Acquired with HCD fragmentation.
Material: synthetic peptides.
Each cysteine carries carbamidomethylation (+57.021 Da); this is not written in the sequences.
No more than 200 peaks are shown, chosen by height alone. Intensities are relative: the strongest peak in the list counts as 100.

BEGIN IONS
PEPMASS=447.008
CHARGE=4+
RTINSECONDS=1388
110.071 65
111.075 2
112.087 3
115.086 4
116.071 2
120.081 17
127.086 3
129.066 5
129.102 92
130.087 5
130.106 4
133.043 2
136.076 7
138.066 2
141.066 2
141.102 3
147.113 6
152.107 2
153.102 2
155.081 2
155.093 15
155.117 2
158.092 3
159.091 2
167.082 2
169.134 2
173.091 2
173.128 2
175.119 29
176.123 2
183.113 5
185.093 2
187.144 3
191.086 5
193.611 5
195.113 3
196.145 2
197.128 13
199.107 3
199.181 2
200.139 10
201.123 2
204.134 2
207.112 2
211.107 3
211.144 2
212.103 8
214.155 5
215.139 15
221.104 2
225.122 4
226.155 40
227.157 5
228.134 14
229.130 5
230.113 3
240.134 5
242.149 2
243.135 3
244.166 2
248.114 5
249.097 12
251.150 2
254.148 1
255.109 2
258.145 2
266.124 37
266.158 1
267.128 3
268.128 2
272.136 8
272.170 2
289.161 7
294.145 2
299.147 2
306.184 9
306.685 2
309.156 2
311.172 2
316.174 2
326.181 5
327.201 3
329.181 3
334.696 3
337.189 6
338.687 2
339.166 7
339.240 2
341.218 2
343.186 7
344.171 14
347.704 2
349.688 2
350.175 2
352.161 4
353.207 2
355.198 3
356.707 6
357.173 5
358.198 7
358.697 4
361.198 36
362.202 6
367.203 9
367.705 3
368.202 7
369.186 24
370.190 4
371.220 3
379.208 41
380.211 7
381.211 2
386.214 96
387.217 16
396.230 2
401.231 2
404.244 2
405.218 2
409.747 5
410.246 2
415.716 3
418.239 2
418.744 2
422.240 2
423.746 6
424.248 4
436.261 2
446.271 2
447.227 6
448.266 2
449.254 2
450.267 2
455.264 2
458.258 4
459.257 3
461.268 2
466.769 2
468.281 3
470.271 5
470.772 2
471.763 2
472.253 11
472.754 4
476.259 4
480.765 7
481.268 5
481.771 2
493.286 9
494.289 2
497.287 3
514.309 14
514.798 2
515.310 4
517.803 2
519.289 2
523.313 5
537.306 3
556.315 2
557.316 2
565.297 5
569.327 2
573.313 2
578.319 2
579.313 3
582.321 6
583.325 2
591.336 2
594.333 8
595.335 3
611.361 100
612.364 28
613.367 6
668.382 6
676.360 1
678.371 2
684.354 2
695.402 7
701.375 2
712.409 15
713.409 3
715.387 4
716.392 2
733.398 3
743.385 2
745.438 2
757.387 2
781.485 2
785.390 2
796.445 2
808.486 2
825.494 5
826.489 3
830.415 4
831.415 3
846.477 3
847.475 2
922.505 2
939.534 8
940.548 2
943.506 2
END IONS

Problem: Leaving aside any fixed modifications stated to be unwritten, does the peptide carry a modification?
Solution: No, there is none to report.

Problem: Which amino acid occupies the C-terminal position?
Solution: Arginine, symbol R.

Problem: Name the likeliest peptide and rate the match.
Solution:
  HQLPKEINLTPKPNR, 99%

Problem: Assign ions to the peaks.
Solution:
110.071 imm. H
111.075 imm. H isotope
112.087 imm. R-NH3
158.092 y1-NH3
175.119 y1
176.123 y1 isotope
187.144 internal LT-CO
193.611 y3++
197.128 internal LT-H2O
199.107 internal TP
200.139 internal IN-CO
211.144 internal LP
212.103 internal PN
214.155 internal QL-CO
215.139 internal LT
225.122 internal EI-H2O
226.155 internal PK
227.157 internal PK isotope
228.134 internal IN
240.134 internal KE-H2O
242.149 internal QL
243.135 internal EI
248.114 b2-H2O
249.097 b2-NH3
258.145 internal KE
266.124 b2
267.128 b2 isotope
272.136 y2-NH3
289.161 y2
306.184 y5++
306.685 y5++ isotope
311.172 internal NLT-H2O
327.201 internal TPK
329.181 internal NLT
337.189 internal PKE-H2O
339.166 internal EIN-H2O
339.240 internal LPK
341.218 internal INL
347.704 y6-H2O++
355.198 internal PKE
356.707 y6++
357.173 internal EIN
358.198 b6-H2O++
358.697 b6-H2O++ isotope
361.198 b3-H2O
362.202 b3-H2O isotope
367.203 b6++
367.705 b6++ isotope
368.202 y3-H2O
369.186 y3-NH3
370.190 y3-NH3 isotope
379.208 b3
380.211 b3 isotope
381.211 b3 2nd isotope
386.214 y3
387.217 y3 isotope
404.244 y7-H2O++
423.746 b7++
424.248 b7++ isotope
448.266 a4
461.268 y8-H2O++
468.281 internal LPKE
470.271 y8++
470.772 y8++ isotope
471.763 b8-H2O++
472.253 b8-NH3++
472.754 b8-NH3++ isotope
476.259 b4
480.765 b8++
481.268 b8++ isotope
481.771 b8++ 2nd isotope
497.287 y4-NH3
514.309 y4
515.310 y4 isotope
517.803 y9-H2O++
537.306 b9++
579.313 b10-NH3++
582.321 internal PKEIN
583.325 internal PKEIN isotope
591.336 y10++
594.333 y5-NH3
595.335 y5-NH3 isotope
611.361 y5
612.364 y5 isotope
613.367 y5 2nd isotope
695.402 y12-NH3++
712.409 y6
713.409 y6 isotope
715.387 b6-H2O
716.392 b6-H2O isotope
733.398 b6
825.494 y7
846.477 b7
847.475 b7 isotope
922.505 y8-NH3
939.534 y8
943.506 b8-NH3

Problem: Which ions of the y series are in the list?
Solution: y1, y2, y3, y4, y5, y6, y7, y8 and y10.

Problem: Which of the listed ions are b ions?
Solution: b2, b3, b4, b6, b7, b8 and b9.

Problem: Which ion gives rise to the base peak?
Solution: The annotation at m/z 611.361 is y5, which stands for the last 5 residues (PKPNR), charge 1+.

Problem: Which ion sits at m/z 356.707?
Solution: m/z 356.707 is y6++: the last 6 residues (TPKPNR), charge 2+.